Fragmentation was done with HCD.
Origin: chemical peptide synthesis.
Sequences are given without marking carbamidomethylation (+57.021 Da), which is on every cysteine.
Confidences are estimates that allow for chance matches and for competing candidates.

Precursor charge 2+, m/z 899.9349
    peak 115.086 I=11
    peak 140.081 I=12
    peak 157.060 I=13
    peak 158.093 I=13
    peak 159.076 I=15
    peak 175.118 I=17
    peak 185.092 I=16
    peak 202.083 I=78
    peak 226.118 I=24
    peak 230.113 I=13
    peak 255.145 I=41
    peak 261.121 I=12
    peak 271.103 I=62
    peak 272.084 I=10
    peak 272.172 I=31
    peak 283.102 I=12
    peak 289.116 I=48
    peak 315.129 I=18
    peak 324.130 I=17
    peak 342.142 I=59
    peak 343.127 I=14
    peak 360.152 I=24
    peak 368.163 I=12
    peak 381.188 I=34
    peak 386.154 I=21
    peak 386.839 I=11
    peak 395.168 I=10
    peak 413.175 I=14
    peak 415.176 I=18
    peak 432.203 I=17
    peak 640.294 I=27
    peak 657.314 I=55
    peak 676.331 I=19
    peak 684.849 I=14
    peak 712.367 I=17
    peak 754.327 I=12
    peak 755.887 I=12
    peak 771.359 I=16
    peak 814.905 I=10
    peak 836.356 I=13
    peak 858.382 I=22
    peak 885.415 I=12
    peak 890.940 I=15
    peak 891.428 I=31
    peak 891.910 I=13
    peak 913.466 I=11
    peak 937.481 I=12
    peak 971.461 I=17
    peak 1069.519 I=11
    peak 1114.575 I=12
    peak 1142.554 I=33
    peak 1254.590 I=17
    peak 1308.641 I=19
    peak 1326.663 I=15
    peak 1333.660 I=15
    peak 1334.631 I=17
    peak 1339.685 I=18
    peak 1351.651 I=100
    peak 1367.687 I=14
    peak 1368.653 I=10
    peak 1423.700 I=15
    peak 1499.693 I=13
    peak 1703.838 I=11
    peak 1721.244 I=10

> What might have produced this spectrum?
{"SNSAAPSGRLSNPQCPR": 0.99}

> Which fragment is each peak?
158.093 y1-NH3, 159.076 SA internal, 175.118 y1, 185.092 PS internal, 202.083 b2, 226.118 PQ internal, 230.113 SAA internal, 255.145 y2-NH3, 261.121 a3, 271.103 b3-H2O, 272.084 b3-NH3, 272.172 y2, 289.116 b3, 342.142 b4-H2O, 343.127 b4-NH3, 360.152 b4, 413.175 b5-H2O, 415.176 y3-NH3, 432.203 y3, 640.294 y5-NH3, 657.314 y5, 676.331 y12-NH3^2, 684.849 y12^2, 754.327 y6-NH3, 755.887 y14^2, 771.359 y6, 858.382 y7, 890.940 prec-H2O^2, 891.428 prec-NH3^2, 971.461 y8, 1142.554 b12, 1254.590 y11-NH3, 1351.651 y12-NH3, 1367.687 b14, 1368.653 y12